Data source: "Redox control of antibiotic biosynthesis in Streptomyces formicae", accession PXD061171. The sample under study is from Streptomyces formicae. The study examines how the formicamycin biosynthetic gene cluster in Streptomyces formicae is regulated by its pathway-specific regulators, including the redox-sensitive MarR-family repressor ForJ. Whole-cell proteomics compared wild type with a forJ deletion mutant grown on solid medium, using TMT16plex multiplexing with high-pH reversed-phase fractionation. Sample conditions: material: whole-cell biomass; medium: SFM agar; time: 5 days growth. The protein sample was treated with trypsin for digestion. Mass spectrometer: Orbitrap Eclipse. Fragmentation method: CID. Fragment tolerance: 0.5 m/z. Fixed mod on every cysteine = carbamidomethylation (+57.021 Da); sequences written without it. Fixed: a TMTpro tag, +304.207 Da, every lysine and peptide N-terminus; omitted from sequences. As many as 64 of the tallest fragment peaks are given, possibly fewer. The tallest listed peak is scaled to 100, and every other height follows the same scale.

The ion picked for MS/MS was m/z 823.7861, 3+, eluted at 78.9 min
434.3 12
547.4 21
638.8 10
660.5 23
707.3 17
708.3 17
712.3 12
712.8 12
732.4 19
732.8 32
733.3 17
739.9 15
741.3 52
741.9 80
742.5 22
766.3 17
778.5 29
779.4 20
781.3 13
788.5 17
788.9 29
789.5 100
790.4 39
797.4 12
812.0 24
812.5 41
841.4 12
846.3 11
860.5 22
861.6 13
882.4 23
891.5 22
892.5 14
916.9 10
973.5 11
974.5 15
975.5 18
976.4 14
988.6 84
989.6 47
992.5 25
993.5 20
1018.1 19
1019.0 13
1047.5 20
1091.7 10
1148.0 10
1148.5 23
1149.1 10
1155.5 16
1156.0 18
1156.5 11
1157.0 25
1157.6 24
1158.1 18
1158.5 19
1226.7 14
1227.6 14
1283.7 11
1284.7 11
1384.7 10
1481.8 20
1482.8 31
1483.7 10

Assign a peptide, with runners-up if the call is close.
ELIEAQPTGPHTLASIAFNR
Match probability: 0.99
Also possible: none

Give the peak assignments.
m/z 789.5: b4
m/z 988.6: b6
m/z 741.9: y14++
m/z 989.6: b6 M+1
m/z 790.4: b4 M+1
m/z 778.5: y7
m/z 992.5: y9
m/z 660.5: b3
m/z 860.5: b5
m/z 891.5: y8
m/z 547.4: b2
m/z 1481.8: y14
m/z 707.3: y6
m/z 1226.7: y11
m/z 892.5: y8 M+1
m/z 861.6: b5 M+1
m/z 434.3: b1
m/z 1283.7: y12
m/z 1284.7: y12 M+1
m/z 1148.0: b19++
m/z 1384.7: y13